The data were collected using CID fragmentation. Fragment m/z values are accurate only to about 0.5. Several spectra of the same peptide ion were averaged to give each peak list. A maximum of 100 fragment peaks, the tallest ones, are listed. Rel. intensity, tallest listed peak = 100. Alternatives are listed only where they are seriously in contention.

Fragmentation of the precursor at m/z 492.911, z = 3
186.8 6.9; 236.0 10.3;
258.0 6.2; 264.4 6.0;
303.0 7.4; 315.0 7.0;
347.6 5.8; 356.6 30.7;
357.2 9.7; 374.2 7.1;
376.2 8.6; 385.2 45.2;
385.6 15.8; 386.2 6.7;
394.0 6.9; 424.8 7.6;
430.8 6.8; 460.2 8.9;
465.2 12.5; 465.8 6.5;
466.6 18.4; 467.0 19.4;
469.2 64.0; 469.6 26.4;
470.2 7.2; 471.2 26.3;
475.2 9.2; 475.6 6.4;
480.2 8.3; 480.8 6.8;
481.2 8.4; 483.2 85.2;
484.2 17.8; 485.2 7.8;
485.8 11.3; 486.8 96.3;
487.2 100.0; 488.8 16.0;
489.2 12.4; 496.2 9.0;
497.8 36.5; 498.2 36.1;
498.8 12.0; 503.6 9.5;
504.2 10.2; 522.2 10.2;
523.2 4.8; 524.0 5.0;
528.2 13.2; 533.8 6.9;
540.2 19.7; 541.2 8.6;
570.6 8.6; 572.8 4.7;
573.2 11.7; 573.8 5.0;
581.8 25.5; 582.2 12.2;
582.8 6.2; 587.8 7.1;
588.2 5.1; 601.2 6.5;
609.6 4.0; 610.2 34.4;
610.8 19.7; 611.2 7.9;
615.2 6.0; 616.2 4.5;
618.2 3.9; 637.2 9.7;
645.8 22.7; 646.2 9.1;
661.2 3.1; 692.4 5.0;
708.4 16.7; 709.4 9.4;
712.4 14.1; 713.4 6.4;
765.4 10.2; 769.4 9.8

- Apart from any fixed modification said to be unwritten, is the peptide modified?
  None to report.

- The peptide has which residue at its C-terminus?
  R = arginine.

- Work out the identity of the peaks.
  * 374.2 = y(4)
* 471.2 = y(5)
* 528.2 = y(6)
* 615.2 = y(7)
* 712.4 = y(8)
* 356.6 = y(8) 2+
* 769.4 = y(9)
* 385.2 = y(9) 2+
* 469.2 = y(11) 2+
* 497.8 = y(12) 2+
* 581.8 = y(14) 2+
* 610.2 = y(15) 2+
* 645.8 = y(16) 2+
* 258.0 = b(3)
* 483.2 = b(6)
* 540.2 = b(7)
* 637.2 = b(8)
* 708.4 = b(9)
* 765.4 = b(10)
* 475.2 = b(12) 2+
* 504.2 = b(13) 2+
* 587.8 = b(15) 2+
* 465.2 = b(6)-H2O
* 522.2 = b(7)-H2O
* 487.2 = precursor-H2O 3+
* 484.2 = b(6) iso1
* 523.2 = b(7)-H2O iso1
* 541.2 = b(7) iso1
* 709.4 = b(9) iso1
* 713.4 = y(8) iso1

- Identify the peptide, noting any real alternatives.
  GEAGPAGPAGPSGPAGAR
Estimated probability: 0.99

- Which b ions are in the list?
  b3, b6, b7, b8, b9, b10, b12, b13 and b15.